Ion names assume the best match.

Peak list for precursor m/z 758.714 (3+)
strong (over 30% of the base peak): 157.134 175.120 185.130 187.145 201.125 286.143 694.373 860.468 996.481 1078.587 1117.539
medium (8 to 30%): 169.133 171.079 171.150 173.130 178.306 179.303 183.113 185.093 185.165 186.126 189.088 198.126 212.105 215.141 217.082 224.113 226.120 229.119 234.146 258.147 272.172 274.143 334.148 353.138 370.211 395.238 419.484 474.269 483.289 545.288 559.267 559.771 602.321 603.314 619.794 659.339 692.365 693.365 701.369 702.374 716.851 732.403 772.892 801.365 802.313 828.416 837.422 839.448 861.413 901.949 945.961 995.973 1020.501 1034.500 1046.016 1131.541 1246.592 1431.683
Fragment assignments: 157.134 -> a2, 185.130 -> b2, 258.147 -> y2-NH3, 474.269 -> y4, 603.314 -> y5, 702.374 -> y6, 772.892 -> y13++, 828.416 -> y14-H2O++, 837.422 -> y14++, 839.448 -> y7, 901.949 -> y15++, 995.973 -> y17++, 996.481 -> y17++ 13C, 1131.541 -> y9, 1246.592 -> y10, 1431.683 -> y12
Ranked matches:
- AIVTSEEIGKDYEHVEAQQK, probability 99%
Modifications: none
Formula: C98H156N26O36
Monoisotopic mass: 2273.1176 Da
Explained intensity: 29%
Bonds covered: 12 of 19
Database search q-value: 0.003
Specificity: one end was not made by the enzyme

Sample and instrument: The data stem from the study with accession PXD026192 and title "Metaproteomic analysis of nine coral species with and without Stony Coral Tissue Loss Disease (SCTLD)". The sample: organism: Meandrina meandrites; material: coral nubbin (tissue with skeleton). Protease used: trypsin. What were the spectra measured on? Orbitrap Fusion Lumos.